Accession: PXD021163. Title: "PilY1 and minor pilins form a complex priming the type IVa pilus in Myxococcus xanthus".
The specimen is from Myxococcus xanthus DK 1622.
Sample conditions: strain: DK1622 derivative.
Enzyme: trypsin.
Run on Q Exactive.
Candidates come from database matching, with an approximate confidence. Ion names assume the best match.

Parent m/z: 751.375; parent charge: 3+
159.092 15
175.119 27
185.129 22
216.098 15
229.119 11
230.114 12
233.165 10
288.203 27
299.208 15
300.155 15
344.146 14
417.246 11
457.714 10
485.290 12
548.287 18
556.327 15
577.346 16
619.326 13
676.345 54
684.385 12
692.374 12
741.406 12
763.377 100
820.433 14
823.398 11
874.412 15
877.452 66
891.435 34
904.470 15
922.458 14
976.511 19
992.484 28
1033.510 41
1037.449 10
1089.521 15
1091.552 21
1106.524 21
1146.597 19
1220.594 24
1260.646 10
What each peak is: 175.12 (y1); 288.20 (y2); 417.25 (y3); 548.29 (y4); 619.33 (y5); 676.35 (y6); 763.38 (y7); 891.44 (y8); 992.48 (y9); 1106.52 (y10); 299.21 (b3); 485.29 (b4); 556.33 (b5); 684.39 (b6); 741.41 (b7); 904.47 (b8); 1033.51 (b9); 1146.60 (b10); 1260.65 (b11); 874.41 (y8-NH3); 216.10 (NT internal); 230.11 (TQ internal); 159.09 (imm(W))
Suggested sequence: KAVWAQGYELNTQSGAMELR
How sure: firm
Modifications: none; Calculated monoisotopic mass: 2251.1056 Da; Matched intensity: 64%; Backbone bonds with an ion: 17 of 19; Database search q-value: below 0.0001; From protein: Oligopeptide transporter, OPT family (MXAN_3356, Q1D720); Residues: 535-554; Organism: Myxococcus xanthus; Neutral mass: 2251.103 Da; Order not fixed by the main ion series: K1-V3